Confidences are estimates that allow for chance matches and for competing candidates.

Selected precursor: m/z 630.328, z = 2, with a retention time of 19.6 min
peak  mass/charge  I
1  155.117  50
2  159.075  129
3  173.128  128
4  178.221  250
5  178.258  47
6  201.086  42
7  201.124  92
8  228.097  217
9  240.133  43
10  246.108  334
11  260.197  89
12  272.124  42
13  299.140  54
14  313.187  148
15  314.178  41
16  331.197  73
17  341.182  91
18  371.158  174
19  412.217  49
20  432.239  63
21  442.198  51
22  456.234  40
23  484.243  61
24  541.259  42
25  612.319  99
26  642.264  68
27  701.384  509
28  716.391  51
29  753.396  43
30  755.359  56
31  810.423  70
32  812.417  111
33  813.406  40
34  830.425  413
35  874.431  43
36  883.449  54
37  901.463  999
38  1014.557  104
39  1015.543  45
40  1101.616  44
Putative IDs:
* TGSIAEAPTGDLK - firm
Calculated mass: 1258.6405 Da
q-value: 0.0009
Observed mass: 1258.641 Da
Residues whose order the peaks leave open: T1-G2, A7-T9, G10-D11, L12-K13
Assigned peaks:
* 159.075 = b2
* 173.128 = int. SI-CO
* 201.086 = int. AE
* 201.124 = int. SI
* 228.097 = b3-H2O
* 246.108 = b3
* 260.197 = y2
* 272.124 = int. AEA
* 341.182 = b4-H2O
* 371.158 = int. PTGD
* 412.217 = b5-H2O
* 432.239 = y4
* 484.243 = int. PTGDL
* 541.259 = b6-H2O
* 701.384 = y7
* 812.417 = y8-H2O
* 813.406 = y8-NH3
* 830.425 = y8
* 883.449 = y9-H2O
* 901.463 = y9
* 1014.557 = y10

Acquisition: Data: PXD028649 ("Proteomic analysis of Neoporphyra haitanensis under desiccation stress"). The sample was prepared from Pyropia haitanensis. Recorded for this sample: material: thalli; treatment: hydrated (control). Protein digestion was performed with trypsin. Peptides were fragmented with HCD and the spectra were recorded on Orbitrap Fusion Lumos.